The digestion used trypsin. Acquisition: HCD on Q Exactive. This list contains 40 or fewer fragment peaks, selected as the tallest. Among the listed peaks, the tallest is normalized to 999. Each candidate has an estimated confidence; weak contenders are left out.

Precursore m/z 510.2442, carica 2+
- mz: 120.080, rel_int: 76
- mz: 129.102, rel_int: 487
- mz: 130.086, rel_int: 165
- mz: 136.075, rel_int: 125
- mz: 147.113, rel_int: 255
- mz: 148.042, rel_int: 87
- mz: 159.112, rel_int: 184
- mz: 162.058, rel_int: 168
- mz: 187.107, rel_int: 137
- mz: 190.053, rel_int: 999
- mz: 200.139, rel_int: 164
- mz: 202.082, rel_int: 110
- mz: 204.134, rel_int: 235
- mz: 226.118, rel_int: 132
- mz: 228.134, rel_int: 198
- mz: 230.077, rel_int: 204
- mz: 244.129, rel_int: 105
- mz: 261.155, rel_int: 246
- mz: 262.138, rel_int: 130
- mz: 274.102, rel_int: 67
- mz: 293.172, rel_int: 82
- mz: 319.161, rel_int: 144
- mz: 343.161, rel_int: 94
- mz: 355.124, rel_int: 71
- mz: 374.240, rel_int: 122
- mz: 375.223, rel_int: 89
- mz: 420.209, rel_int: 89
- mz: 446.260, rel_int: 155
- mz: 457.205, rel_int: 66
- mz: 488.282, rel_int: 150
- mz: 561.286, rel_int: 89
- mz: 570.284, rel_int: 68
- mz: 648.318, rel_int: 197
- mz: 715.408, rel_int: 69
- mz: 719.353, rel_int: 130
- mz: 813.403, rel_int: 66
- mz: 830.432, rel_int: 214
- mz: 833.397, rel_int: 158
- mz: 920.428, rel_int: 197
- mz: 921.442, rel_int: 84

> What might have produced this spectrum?
(ac)-M(ox)DNLNLNK, probability 0.99

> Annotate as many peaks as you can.
mz,ion
129.102,y1-H2O
130.086,y1-NH3
147.113,y1
162.058,a1
190.053,b1
244.129,y2-NH3
261.155,y2
343.161,internal DNL
355.124,b3-CH4SO
374.240,y3
457.205,internal DNLN
488.282,y4
715.408,y6
813.403,y7-NH3
830.432,y7

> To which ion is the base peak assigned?
For m/z 190.053, the assignment is b1: the first residue (M), charge 1+.

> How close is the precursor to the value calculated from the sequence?
The error is -1.5 ppm relative to the theoretical m/z of 510.2449.

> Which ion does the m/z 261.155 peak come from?
That's y2 at m/z 261.155, in other words the last 2 residues (NK), charge 1+.